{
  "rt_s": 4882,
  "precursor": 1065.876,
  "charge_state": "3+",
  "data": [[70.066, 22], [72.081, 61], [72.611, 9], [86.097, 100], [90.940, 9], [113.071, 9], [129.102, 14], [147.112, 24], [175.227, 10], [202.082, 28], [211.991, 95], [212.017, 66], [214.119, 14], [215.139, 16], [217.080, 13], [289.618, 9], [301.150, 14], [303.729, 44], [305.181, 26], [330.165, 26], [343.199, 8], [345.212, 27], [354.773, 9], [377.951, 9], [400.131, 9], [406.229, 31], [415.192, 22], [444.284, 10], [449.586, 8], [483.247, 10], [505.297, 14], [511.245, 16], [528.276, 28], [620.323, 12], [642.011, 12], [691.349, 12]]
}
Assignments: y1 +K at 147.112, y3 +GT at 305.181, y4 +T at 406.229, y5 +V at 505.297, y6 +D at 620.323, b2 +SN at 202.082, b3 +V at 301.150, b4 +N at 415.192, b5 +I at 528.276, y1-H2O at 129.102, b5-NH3 at 511.245, NV internal at 214.119, TL internal at 215.139, LASA internal at 343.199, imm(V) at 72.081, imm(L/I) at 86.097
Matches: {"SNVNIYAQLIDDVAGVTLASASSQSADVTGTK": 0.90}
Calculated monoisotopic mass: 3194.5943 Da
Explained intensity: 51%
Backbone bonds with an ion: 9 of 31
Source protein: Large ribosomal subunit protein uL18 (rplR, A0A3F3H3Q3)
Residues: 36-67
Organism: Fructobacillus tropaeoli
Order not shown by the fragments: S1-N2, Y6-A26, G30-T31

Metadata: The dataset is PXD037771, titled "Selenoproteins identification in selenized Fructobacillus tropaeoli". This one is from Fructobacillus tropaeoli. Experimental condition: strain: CRL 2034; material: cell-free extract; medium: MRSf; time: 24 h growth; extract: size-exclusion chromatography selenium peak fraction, trypsin digest. Digestion protease: trypsin. Precursors were fragmented using HCD; instrument: Q Exactive HF.